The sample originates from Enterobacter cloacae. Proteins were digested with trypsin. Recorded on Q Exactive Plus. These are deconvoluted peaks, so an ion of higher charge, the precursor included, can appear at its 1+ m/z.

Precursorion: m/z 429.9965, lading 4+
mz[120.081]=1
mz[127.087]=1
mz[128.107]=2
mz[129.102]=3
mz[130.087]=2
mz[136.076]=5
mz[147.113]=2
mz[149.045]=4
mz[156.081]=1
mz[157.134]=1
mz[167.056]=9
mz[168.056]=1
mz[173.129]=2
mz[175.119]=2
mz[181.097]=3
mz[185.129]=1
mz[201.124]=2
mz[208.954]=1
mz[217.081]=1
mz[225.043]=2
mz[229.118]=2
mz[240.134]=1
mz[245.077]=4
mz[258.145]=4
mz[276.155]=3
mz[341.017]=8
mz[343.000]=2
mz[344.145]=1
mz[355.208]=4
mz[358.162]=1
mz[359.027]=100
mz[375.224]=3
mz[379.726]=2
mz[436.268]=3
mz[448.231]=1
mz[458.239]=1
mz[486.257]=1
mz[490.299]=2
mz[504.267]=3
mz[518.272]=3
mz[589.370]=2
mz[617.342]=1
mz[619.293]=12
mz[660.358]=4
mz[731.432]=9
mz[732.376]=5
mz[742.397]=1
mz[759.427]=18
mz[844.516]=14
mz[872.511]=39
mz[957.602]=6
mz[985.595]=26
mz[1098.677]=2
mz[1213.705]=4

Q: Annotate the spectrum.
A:
147.11: y1
276.16: y2
375.22: y3
504.27: y4
619.29: y5
732.38: y6
660.36: b5
759.43: b6
872.51: b7
985.60: b8
1098.68: b9
1213.71: b10
129.10: y1-H2O
130.09: y1-NH3
258.15: y2-H2O
486.26: y4-H2O
742.40: b6-NH3
731.43: a6
844.52: a7
957.60: a8
344.15: int(DEV)
358.16: int(LDE)
136.08: Imm-Y

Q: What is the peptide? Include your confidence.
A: RRPYSVILLDEVEK
Probability correct: 99%

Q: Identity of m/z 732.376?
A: m/z 732.376, ion y6, the last 6 residues (LDEVEK), charge 1+.